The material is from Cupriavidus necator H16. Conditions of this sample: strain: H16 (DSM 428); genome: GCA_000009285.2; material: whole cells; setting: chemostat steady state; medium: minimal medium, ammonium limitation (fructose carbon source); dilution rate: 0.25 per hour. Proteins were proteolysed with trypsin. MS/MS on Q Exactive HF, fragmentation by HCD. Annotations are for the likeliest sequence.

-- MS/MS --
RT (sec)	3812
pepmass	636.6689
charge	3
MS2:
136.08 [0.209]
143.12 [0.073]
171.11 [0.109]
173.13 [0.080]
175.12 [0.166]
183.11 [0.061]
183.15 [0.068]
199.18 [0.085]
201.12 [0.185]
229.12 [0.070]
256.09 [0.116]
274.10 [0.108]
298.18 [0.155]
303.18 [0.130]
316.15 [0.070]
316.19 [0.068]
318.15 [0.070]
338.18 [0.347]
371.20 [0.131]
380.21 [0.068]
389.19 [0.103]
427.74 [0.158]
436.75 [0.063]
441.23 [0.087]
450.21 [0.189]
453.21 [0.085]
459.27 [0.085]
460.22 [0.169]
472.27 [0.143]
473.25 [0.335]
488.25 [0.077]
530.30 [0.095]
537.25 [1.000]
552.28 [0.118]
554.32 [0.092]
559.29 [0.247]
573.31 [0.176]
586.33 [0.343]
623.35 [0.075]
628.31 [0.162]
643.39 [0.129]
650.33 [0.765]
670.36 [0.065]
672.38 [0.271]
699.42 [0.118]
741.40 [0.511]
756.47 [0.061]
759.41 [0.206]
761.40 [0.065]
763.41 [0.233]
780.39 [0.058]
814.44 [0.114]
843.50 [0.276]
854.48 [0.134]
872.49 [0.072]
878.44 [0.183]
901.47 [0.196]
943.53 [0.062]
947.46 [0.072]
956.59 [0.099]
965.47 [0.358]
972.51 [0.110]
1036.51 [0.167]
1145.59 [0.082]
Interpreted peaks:
143.12  a2
171.11  b2
173.13  int. IS-CO
175.12  y1
183.11  int. IS-H2O
201.12  int. IS
229.12  int. DL
256.09  int. ASD-H2O
274.10  int. ASD
303.18  y2
316.15  int. SDL
318.15  int. AVM[Oxidation]
389.19  int. AVM[Oxidation]A
450.21  y3
473.25  y4-CH4SO
488.25  b5
537.25  y4
559.29  b6
586.33  y5-CH4SO
650.33  y5
672.38  b7
699.42  y6-CH4SO
741.40  b8-H2O
759.41  b8
763.41  y6
814.44  y7-CH4SO
854.48  b9-H2O
872.49  b9
878.44  y7
901.47  y8-CH4SO
943.53  b10
947.46  y8-H2O
965.47  y8
972.51  y9-CH4SO
1036.51  y9
1145.59  b12
Top hit: VAVM[Oxidation]AAISIASDLLSM[Oxidation]QR
Chance of being right: 0.99
Other contenders: none
Modifications: oxidation on M4 and oxidation on M16; Formula: C80H142N22O27S2; Theoretical neutral mass: 1906.9856 Da; Intensity explained: 68%; Backbone bonds with an ion: 14 of 17; Source protein: Cell division protein ZapA (H16_A2974, Q0K7H1); Species: Cupriavidus necator; Observed mass: 1906.985 Da; Residues the ladder does not order: V1-A2, V3-A5
Probably mixed in: TTLISILAGLNR (2+), giving b3 316.19, y4 459.27, y5 530.30, y6 643.39, y7 756.47, y8 843.50, y9 956.59